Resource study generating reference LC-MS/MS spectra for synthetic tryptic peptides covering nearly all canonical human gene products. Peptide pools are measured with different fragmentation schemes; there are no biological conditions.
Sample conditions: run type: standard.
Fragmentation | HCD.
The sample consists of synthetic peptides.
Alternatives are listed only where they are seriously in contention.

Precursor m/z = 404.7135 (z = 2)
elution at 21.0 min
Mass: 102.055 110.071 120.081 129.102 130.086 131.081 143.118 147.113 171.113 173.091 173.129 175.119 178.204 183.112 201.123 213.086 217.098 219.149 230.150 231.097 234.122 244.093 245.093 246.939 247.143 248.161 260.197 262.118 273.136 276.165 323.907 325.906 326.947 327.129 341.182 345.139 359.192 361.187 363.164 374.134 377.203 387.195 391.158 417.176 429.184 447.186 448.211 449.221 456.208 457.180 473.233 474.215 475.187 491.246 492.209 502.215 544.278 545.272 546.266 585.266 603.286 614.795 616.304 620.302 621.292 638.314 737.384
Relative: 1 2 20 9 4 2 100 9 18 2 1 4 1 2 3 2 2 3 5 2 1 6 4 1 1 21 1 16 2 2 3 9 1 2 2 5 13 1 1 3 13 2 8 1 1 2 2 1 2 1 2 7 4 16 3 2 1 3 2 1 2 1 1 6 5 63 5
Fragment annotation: 102.055 = E immonium; 120.081 = F immonium; 129.102 = y1-H2O; 130.086 = y1-NH3; 143.118 = a2; 147.113 = y1; 171.113 = b2; 213.086 = internal ET-H2O; 219.149 = internal VF-CO; 230.150 = y2-H2O; 231.097 = internal ET; 234.122 = internal FN-CO; 244.093 = internal NE; 247.143 = internal VF; 248.161 = y2; 262.118 = internal FN; 327.129 = internal NET-H2O; 345.139 = internal NET; 359.192 = y3-H2O; 361.187 = internal VFN; 377.203 = y3; 391.158 = internal FNE; 473.233 = y4-H2O; 474.215 = y4-NH3; 491.246 = y4; 492.209 = internal FNET; 620.302 = y5-H2O; 621.292 = y5-NH3; 638.314 = y5; 737.384 = y6
Candidate peptides:
1. AVFNETK | confident
Formula: C36H57N9O12
Error: -0.3 ppm
Explained intensity: 82%
Bonds covered: 6 of 6